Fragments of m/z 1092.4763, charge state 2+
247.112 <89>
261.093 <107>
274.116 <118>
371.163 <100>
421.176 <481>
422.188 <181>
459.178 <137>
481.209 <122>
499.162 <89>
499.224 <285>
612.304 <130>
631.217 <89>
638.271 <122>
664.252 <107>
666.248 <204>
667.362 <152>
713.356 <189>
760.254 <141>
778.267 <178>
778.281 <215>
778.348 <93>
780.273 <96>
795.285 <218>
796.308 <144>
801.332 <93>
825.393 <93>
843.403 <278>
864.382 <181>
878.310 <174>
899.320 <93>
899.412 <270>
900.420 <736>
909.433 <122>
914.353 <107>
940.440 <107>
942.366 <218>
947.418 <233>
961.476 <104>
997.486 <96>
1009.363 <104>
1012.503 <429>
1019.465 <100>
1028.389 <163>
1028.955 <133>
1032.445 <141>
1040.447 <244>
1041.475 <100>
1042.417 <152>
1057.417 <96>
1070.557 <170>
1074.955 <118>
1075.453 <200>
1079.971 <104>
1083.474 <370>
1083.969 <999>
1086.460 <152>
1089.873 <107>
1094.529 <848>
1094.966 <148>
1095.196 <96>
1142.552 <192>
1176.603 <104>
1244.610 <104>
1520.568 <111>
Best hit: QYEMNEFTEIGETIQHQS
Match probability: 99%
PTMs: none
Elemental formula: C93H138N24O35S
Calculated monoisotopic mass: 2182.9477 Da
Error: -4.4 ppm
Explained intensity: 36%
Bond coverage: 10 of 17
Residues whose order the peaks leave open: Q1-E3, M4-N5, T8-E9, G11-E12, H16-S18
Matched peaks: {"1083.97": "precursor-NH3++", "421.18": "b3+", "1012.50": "y9+", "1083.47": "precursor-H2O++", "499.22": "y4+", "899.41": "y8+", "795.29": "b6+", "942.37": "b7+", "666.25": "b5+", "713.36": "y6+", "778.27": "b6-NH3+", "612.30": "y5+", "481.21": "y4-H2O+", "274.12": "b2-H2O+", "371.16": "y3+", "1019.47": "y17-H2O++"}

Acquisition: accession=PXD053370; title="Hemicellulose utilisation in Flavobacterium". The specimen is from Flavobacterium sp. F52. Conditions of this sample: strain: DSM2064 (UW101); material: whole cells; medium: minimal A medium with glucose. Enzyme: trypsin. Acquired on Orbitrap Fusion.